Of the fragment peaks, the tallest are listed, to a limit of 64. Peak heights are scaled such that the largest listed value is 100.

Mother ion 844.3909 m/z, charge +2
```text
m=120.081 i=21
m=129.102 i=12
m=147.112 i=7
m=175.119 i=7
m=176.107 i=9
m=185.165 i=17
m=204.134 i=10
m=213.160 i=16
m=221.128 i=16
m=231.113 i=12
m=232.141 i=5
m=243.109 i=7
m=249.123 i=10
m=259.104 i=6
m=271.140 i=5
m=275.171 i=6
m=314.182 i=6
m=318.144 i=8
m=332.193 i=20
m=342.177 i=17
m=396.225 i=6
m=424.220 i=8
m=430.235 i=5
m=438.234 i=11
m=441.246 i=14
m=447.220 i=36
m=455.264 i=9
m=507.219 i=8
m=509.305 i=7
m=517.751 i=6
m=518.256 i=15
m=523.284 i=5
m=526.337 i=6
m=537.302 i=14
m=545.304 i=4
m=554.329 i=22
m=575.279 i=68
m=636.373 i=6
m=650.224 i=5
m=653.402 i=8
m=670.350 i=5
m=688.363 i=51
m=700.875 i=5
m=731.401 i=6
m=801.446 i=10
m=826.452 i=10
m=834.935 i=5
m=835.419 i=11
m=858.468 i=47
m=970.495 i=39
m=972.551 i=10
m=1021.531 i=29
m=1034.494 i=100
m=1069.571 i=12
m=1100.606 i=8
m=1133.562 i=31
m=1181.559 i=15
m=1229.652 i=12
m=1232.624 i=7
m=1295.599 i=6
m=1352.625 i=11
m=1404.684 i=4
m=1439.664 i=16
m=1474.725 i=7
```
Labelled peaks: 147.112 = y(1), 204.134 = y(2), 275.171 = y(3), 332.193 = y(4), 447.220 = y(5), 518.256 = y(6), 575.279 = y(7), 688.363 = y(8), 801.446 = y(9), 858.468 = y(10), 1021.531 = y(11), 1181.559 = y(12), 1295.599 = y(13), 1352.625 = y(14), 1439.664 = y(15), 249.123 = b(2), 507.219 = b(5), 129.102 = y(1)-18, 314.182 = y(4)-18, 231.113 = b(2)-18, 318.144 = b(3)-18, 650.224 = b(6)-17, 221.128 = a(2), 259.104 = SGN internal, 120.081 = immonium F
Putative IDs: {"FTSGNC(+57.02)YGIIGAN(+0.98)GAGK": "near certain"}
Modifications: carbamidomethylation on C6 and deamidation on N13; Calculated monoisotopic mass: 1686.7672 Da; Bonds covered: 15 of 16; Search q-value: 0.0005

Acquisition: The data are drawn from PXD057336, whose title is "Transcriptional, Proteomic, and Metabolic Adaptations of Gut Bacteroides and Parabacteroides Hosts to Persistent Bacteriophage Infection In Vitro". Enzyme used for proteolysis: trypsin. The spectra come from Orbitrap Exploris 480, and fragmentation was by HCD.